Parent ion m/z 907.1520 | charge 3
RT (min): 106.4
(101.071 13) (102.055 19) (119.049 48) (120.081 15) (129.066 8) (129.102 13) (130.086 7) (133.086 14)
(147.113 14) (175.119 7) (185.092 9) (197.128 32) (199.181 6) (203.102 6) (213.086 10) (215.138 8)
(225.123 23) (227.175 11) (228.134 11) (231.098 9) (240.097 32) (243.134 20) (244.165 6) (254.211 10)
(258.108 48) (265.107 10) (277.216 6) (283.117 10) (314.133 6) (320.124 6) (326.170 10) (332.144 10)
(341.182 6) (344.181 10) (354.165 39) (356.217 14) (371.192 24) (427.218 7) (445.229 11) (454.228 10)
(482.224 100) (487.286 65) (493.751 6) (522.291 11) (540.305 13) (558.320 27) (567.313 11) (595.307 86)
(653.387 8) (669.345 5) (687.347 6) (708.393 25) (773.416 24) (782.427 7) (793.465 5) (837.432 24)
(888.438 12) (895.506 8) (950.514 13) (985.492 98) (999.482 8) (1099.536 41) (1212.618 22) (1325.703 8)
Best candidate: [Gln->pyro-Glu]-QIEQLLELLTTEILNPDSQAPSGVK
P(correct): 0.99
Mods: cyclisation to pyroglutamate on the N-terminus | Chemical formula: C120H199N29O42 | Calculated monoisotopic mass: 2718.4327 Da | Precursor error: +0.5 ppm | Matched intensity: 82% | Bonds covered: 16 of 24 | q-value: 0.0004 | From protein: Ribosomal RNA processing protein 1 homolog A (Rrp1, P56183) | Protein positions: 142-166 | Measured neutral mass: 2718.434 Da
What each peak is: 147.113 (y1 +K) | 487.286 (y5) | 558.320 (y6 +A) | 773.416 (y8 +SQ) | 888.438 (y9 +D) | 985.492 (y10 +P) | 1099.536 (y11 +N) | 1212.618 (y12 +L) | 1325.703 (y13 +I) | 225.123 (b2 +[Gln->pyro-Glu]-QI) | 354.165 (b3 +E) | 482.224 (b4 +Q) | 595.307 (b5 +L) | 708.393 (b6 +L) | 837.432 (b7 +E) | 950.514 (b8 +L) | 129.102 (y1-H2O) | 130.086 (y1-NH3) | 197.128 (a2) | 326.170 (a3) | 454.228 (a4) | 567.313 (a5) | 185.092 (int. PS) | 199.181 (int. LL-CO) | 203.102 (int. TT) | 213.086 (int. PD) | 215.138 (int. LT) | 227.175 (int. LL) | 228.134 (int. LN) | 231.098 (int. TE) | 240.097 (int. EQ-H2O) | 243.134 (int. IE) | 258.108 (int. EQ) | 314.133 (int. TTE-H2O) | 332.144 (int. TTE) | 341.182 (int. PSGV) | 344.181 (int. TEI) | 356.217 (int. LLE) | 371.192 (int. IEQ) | 445.229 (int. LTTE) | 101.071 (imm Q) | 102.055 (imm E)

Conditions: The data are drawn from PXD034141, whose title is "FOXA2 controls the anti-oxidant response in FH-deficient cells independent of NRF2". Organism of origin: Mus musculus. The sample: strain: Fh1fl/fl cell line; material: cells; genotype: wild type (Fh1 floxed); time: 48 hours culture; extract: RIME immunoprecipitation, on-bead tryptic digest. Enzymatic digestion was performed using trypsin. Note that the data were acquired on Q Exactive HF with HCD fragmentation.